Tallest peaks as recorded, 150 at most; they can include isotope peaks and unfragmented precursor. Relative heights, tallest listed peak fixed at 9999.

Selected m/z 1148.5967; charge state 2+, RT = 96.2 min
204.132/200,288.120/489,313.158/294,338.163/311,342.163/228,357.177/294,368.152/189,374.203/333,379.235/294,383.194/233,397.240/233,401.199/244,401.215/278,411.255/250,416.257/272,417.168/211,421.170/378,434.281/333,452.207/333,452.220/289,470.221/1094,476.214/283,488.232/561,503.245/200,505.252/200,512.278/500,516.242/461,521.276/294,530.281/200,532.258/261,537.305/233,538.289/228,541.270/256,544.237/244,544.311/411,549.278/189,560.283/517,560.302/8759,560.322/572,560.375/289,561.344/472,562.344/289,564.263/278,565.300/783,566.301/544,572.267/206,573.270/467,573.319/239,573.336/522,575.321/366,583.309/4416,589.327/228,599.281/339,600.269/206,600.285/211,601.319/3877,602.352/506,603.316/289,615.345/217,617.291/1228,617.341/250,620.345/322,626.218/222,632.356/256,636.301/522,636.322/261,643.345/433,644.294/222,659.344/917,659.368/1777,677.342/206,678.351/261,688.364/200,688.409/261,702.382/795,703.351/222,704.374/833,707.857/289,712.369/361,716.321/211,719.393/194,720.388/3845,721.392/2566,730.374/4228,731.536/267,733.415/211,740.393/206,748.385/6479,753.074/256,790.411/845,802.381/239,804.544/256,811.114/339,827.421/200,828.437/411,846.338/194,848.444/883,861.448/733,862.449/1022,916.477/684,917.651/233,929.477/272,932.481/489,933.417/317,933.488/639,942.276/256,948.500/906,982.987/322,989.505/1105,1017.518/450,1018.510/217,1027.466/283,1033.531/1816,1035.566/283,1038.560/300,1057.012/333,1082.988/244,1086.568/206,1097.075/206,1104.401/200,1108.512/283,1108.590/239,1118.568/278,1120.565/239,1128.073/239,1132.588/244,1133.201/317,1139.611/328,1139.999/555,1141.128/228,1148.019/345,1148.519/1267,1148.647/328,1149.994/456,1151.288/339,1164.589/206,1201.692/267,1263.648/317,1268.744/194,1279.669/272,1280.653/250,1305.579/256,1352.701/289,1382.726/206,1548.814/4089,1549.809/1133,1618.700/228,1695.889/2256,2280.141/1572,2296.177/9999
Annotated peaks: 204.132 (y2+), 560.302 (y6+), 659.368 (y7+), 790.411 (y8+), 861.448 (y9+), 932.481 (y10+), 1033.531 (y11+), 1132.588 (y12+), 1279.669 (y13+), 1548.814 (y16+), 1695.889 (y17+), 848.444 (y17++), 948.500 (y19++), 288.120 (b3+), 401.199 (b4+), 488.232 (b5+), 601.319 (b6+), 748.385 (b7+), 916.477 (b9+), 1017.518 (b10+), 1164.589 (b11+), 1263.648 (b12+), 383.194 (b4-H2O+), 470.221 (b5-H2O+), 583.309 (b6-H2O+), 730.374 (b7-H2O+), 827.421 (b8-H2O+), 573.319 (a6+), 720.388 (a7+), 1139.611 (precursor-H2O++), 2296.177 (precursor+), 357.177 (PSAT internal), 721.392 (a7+ M+1), 1549.809 (y16+ M+1)
Best candidate: ADTLSLFPATFVTAAMVPSATGK (99%)
Mods: none
Molecular formula: C104H166N24O32S
Mass error: -1.4 ppm
Matched intensity: 61%
Backbone bonds with an ion: 15 of 22
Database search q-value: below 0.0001
Protein match: ferroxidase (LOC106563910, A0ABM3CI39)
Protein positions: 320-342

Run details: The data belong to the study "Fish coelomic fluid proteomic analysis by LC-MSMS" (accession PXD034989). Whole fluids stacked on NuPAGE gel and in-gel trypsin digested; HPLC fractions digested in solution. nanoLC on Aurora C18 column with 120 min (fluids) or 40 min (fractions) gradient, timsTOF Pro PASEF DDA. For digestion, trypsin was used. Tandem mass spectra were obtained on timsTOF Pro.